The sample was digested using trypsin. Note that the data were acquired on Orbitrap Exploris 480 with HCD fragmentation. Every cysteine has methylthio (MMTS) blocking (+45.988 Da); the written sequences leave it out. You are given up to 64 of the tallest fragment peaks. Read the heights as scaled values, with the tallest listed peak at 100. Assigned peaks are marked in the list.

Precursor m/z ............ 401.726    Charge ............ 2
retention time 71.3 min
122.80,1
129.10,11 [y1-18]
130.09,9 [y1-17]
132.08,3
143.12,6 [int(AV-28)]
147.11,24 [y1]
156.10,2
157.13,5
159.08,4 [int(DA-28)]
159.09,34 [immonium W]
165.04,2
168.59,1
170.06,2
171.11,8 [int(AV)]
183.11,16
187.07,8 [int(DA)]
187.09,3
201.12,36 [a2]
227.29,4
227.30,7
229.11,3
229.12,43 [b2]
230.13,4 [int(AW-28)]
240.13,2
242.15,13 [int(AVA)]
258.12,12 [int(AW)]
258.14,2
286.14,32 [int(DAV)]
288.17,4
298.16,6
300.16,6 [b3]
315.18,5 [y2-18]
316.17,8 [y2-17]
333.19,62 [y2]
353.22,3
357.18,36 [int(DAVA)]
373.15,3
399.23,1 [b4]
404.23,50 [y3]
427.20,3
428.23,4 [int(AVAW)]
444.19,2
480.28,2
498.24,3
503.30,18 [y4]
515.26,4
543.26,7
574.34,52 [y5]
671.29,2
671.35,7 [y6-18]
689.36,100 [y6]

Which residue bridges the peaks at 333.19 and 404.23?
They sit 71.04 apart, and that matches alanine (A) (residue mass 71.04).

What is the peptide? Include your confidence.
1) IDAVAWK 99%

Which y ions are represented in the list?
y1, y2, y3, y4, y5 and y6.

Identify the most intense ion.
At m/z 689.36 the ion is y6, which denotes the last 6 residues (DAVAWK), charge 1+.

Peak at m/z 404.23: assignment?
The ion at m/z 404.23 is y3, corresponding to the last 3 residues (AWK), charge 1+.